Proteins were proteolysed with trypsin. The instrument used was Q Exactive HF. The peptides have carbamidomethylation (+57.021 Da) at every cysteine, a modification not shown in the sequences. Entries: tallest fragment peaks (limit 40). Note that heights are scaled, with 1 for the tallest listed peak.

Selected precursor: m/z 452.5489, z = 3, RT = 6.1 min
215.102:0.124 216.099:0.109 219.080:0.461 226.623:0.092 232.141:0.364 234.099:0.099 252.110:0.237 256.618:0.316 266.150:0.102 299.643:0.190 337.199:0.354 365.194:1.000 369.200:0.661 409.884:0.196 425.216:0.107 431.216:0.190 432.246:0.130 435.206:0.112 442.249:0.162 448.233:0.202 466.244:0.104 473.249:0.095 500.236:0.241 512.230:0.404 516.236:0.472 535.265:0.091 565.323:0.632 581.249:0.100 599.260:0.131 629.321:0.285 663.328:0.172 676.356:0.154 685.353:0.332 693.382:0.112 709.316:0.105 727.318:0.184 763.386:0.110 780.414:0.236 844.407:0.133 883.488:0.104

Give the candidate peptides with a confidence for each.
HGGIM[Oxidation]SQIM[Oxidation]HGR
Reliability: 99%

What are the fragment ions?
int SQ at 216.099; y2 at 232.141; b3-H2O at 234.099; b3 at 252.110; b5^2 at 256.618; a4 at 337.199; b4 at 365.194; y3 at 369.200; p-CH4SO^3 at 431.216; b5-CH4SO at 448.233; b5 at 512.230; y4 at 516.236; b6-CH4SO at 535.265; y5-CH4SO at 565.323; b6-H2O at 581.249; b6 at 599.260; y5 at 629.321; y6-CH4SO at 693.382; b7-H2O at 709.316; b7 at 727.318; y7-CH4SO at 780.414; y7 at 844.407

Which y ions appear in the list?
y2, y3, y4, y5 and y7.